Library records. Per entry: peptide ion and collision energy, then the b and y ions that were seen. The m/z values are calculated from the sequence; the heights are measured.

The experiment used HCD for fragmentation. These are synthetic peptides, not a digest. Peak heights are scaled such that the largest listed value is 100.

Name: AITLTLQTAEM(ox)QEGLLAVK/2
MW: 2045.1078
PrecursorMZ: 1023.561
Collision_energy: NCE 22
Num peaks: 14
147.11 14 y1
246.18 71 y2
286.18 14 b3
317.22 100 y3
430.30 43 y4
500.31 43 b5
600.41 14 y6
613.39 57 b6
741.45 14 b7
1004.54 14 y9
1133.59 43 y10
1204.62 43 y11
1305.67 71 y12
1433.73 43 y13

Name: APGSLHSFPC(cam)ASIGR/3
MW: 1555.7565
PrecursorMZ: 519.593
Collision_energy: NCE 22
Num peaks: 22
169.10 10 b2
232.14 3 y2
325.67 2 b7^2+
345.22 5 y3
380.69 100 y7^2+
399.20 14 b8^2+
432.26 21 y4
447.73 8 b9^2+
454.23 5 y8^2+
503.29 24 y5
527.74 16 b10^2+
563.26 8 b11^2+
566.27 3 y10^2+
606.78 2 b12^2+
650.33 2 b7
663.32 17 y6
666.33 5 y12^2+
694.84 84 y13^2+
743.37 22 y14^2+
760.38 35 y7
797.39 33 b8
994.48 2 y9

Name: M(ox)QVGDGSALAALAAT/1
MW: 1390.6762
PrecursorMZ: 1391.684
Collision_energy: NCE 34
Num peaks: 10
276.10 100 b2
375.17 94 b3
432.19 17 b4
547.22 20 b5
604.24 11 b6
691.27 14 b7
762.31 24 b8
875.39 13 b9
946.43 16 b10
1017.47 13 b11

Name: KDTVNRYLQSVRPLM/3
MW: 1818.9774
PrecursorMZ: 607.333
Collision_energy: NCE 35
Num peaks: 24
150.06 6 y1
244.13 10 b2
263.14 3 y2
345.18 1 b3
357.70 2 b6^2+
360.20 8 y3
439.23 2 b7^2+
495.77 4 b8^2+
516.30 4 y4
559.80 3 b9^2+
603.32 2 b10^2+
615.36 3 y5
631.86 3 y10^2+
652.85 2 b11^2+
688.88 15 y11^2+
702.40 13 y6
714.39 2 b6
730.90 2 b12^2+
738.41 15 y12^2+
788.94 64 y13^2+
830.46 11 y7
846.45 100 y14^2+
943.54 3 y8
1106.60 3 y9

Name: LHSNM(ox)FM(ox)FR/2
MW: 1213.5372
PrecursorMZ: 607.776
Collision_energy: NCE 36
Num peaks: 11
175.12 11 y1
251.15 100 b2
322.19 5 y2
338.18 10 b3
469.22 2 y3
551.23 16 y8^2+
599.26 3 b5
616.29 3 y4
763.33 2 y5
877.37 4 y6
964.40 16 y7

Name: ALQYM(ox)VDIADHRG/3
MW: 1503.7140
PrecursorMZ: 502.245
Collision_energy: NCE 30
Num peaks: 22
185.13 44 b2
232.14 5 y2
242.62 3 y4^2+
278.14 13 y5^2+
313.19 13 b3
334.68 11 y6^2+
369.20 100 y3
392.19 10 y7^2+
441.73 21 y8^2+
476.25 6 b4
484.23 36 y4
515.24 30 y9^2+
555.26 67 y5
596.77 60 y10^2+
623.29 7 b5
660.80 32 y11^2+
668.35 39 y6
717.35 3 y12^2+
783.37 48 y7
837.38 5 b7
882.44 39 y8
1029.48 10 y9

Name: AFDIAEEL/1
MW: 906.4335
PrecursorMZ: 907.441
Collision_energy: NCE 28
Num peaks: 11
132.10 4 y1
219.11 8 b2
261.14 7 y2
334.14 100 b3
390.19 3 y3
447.22 27 b4
461.22 5 y4
518.26 21 b5
574.31 3 y5
647.30 18 b6
776.35 10 b7

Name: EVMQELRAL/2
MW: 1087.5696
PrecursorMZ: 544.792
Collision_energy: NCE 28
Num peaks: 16
132.10 12 y1
203.14 10 y2
229.12 41 b2
359.24 24 y3
360.16 5 b3
365.22 9 y6^2+
430.74 30 y7^2+
443.73 3 b7^2+
472.32 46 y4
480.27 2 y8^2+
601.37 74 y5
617.26 2 b5
729.43 82 y6
860.47 100 y7
886.45 5 b7
959.53 3 y8

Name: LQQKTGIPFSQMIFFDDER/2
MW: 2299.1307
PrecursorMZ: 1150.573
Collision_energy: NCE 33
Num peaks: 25
175.12 7 y1
242.15 27 b2
304.16 37 y2
370.21 16 b3
419.19 16 y3
498.30 4 b4
534.22 4 y4
599.35 12 b5
656.37 18 b6
681.28 9 y5
766.35 3 y12^2+
769.46 30 b7
828.35 18 y6
941.44 7 y7
965.97 6 y16^2+
1030.00 5 y17^2+
1072.48 8 y8
1200.54 3 y9
1287.57 10 y10
1434.64 3 y11
1472.79 1 b13
1531.69 100 y12
1644.77 3 y13
1701.79 9 y14
1802.84 4 y15

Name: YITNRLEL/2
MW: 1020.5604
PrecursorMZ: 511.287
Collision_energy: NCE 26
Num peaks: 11
132.10 6 y1
277.15 18 b2
378.20 2 b3
445.74 11 b7^2+
530.33 1 y4
644.37 6 y5
648.35 3 b5
745.42 100 y6
761.43 4 b6
858.50 8 y7
890.47 9 b7

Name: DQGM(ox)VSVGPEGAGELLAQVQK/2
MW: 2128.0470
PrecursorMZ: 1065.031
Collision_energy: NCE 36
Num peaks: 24
147.11 10 y1
244.09 30 b2
275.17 22 y2
301.11 83 b3
374.24 30 y3
448.15 100 b4
502.30 30 y4
547.22 22 b5
573.34 58 y5
634.25 14 b6
686.42 26 y6
698.88 3 y14^2+
733.32 5 b7
790.34 4 b8
799.50 19 y7
928.55 4 y8
985.57 21 y9
1056.60 8 y10
1113.63 18 y11
1242.67 3 y12
1339.72 20 y13
1396.74 52 y14
1495.81 6 y15
1582.84 5 y16

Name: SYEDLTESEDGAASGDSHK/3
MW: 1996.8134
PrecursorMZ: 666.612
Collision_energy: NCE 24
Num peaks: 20
147.11 8 y1
251.10 35 b2
351.16 4 y7^2+
371.20 2 y3
380.15 5 b3
495.17 7 b4
543.25 4 y5
580.74 6 y12^2+
608.26 8 b5
630.28 11 y6
645.27 12 y13^2+
695.79 42 y14^2+
701.32 9 y7
709.30 3 b6
752.33 18 y15^2+
809.84 44 y16^2+
829.38 8 y9
874.37 100 y17^2+
944.41 8 y10
1160.48 9 y12

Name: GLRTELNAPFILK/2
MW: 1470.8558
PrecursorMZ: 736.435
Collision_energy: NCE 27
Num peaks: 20
147.11 53 y1
260.20 87 y2
327.21 6 b3
373.28 18 y3
428.24 19 b8^2+
476.76 42 b9^2+
550.30 56 b10^2+
557.30 12 b5
606.84 40 b11^2+
617.40 40 y5
663.38 18 b12^2+
670.39 4 b6
688.44 6 y6
784.43 20 b7
802.48 4 y7
855.47 88 b8
915.57 5 y8
1099.59 100 b10
1212.67 100 b11
1325.76 63 b12

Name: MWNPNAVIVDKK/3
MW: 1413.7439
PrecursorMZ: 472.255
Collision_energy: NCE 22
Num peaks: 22
138.11 3 y2^2+
147.11 5 y1
275.21 16 y2
301.70 10 y5^2+
318.13 25 b2
351.23 5 y6^2+
386.75 2 y7^2+
390.23 6 y3
432.17 9 b3
443.77 1 y8^2+
489.30 20 y4
492.30 39 y9^2+
529.22 1 b4
549.32 100 y10^2+
602.39 45 y5
642.36 75 y11^2+
701.46 11 y6
714.30 27 b6
772.49 6 y7
813.37 11 b7
926.46 2 b8
983.59 10 y9